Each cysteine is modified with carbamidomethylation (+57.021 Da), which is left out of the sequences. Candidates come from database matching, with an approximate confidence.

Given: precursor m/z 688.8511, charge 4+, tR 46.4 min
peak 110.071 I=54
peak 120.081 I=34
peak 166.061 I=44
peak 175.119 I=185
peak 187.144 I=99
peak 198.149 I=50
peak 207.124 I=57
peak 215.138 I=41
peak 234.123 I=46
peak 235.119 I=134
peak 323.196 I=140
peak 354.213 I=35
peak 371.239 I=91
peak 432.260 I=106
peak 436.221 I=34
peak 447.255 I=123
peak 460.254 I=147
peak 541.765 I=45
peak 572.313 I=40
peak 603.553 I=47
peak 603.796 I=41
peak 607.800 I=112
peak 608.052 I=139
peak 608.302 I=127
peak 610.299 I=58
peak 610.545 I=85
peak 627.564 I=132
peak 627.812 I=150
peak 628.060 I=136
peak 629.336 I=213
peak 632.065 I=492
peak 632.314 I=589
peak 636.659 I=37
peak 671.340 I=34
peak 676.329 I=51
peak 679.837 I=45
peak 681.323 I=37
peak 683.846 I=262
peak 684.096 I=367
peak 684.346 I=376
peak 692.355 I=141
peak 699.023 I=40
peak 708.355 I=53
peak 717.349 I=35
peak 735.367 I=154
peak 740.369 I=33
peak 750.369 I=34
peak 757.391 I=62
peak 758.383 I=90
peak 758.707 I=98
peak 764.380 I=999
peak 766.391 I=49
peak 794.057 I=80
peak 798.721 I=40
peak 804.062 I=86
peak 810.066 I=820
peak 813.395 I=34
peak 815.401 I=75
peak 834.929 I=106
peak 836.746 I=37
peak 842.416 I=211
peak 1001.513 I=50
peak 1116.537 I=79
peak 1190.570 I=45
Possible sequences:
1) LLPHSEYSRPNRVPFN[Deamidated]SQGSNPVR (20%)
2) LLPHSEYSRPN[Deamidated]RVPFNSQGSNPVR (20%)
3) LLPHSEYSRPNRVPFNSQGSNPVR as its M+1 isotope (15%)
4) LLPHSEYSRPNRVPFNSQ[Deamidated]GSNPVR (5%)
5) something else (40%)
Observed mass: 2751.375 Da
Identified fragments (top candidate):
110.07: H immonium
120.08: F immonium
175.12: y1+
354.21: y3-NH3+
371.24: y3+
572.31: y5+
629.34: y6+
684.35: precursor-H2O++++
740.37: y7-NH3+
757.39: y7+

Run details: Sample origin: Homo sapiens. The digesting enzyme was trypsin. Fragmentation technique: HCD.